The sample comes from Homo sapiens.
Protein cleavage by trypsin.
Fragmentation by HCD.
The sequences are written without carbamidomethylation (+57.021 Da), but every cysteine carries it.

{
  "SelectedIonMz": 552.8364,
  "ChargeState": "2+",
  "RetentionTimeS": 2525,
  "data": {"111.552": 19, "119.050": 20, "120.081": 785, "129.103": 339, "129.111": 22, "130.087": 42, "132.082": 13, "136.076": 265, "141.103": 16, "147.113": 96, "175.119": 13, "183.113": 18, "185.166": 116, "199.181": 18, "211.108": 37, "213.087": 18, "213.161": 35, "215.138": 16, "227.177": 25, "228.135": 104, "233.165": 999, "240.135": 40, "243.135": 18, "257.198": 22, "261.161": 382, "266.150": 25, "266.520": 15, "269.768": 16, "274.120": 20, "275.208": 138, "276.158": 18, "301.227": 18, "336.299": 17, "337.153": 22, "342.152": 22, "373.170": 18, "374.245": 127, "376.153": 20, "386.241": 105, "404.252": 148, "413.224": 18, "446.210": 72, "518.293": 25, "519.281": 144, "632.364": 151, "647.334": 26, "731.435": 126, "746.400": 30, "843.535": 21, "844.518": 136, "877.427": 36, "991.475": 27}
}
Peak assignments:
147.113,y1
275.208,y2
404.252,y3
519.281,y4
632.364,y5
731.435,y6
844.518,y7
261.161,b2
374.245,b3
129.103,y1-H2O
130.087,y1-NH3
257.198,y2-H2O
386.241,y3-H2O
233.165,a2
185.166,internal LV-CO
199.181,internal IL-CO
213.161,internal LV
227.177,internal IL
373.170,internal N[Deamidated]EK
120.081,immonium F
Match: FILVLN[Deamidated]EKK 0.99
Chemical formula: C53H89N11O14
Mass error: -0.7 ppm
Bonds covered: 7 of 8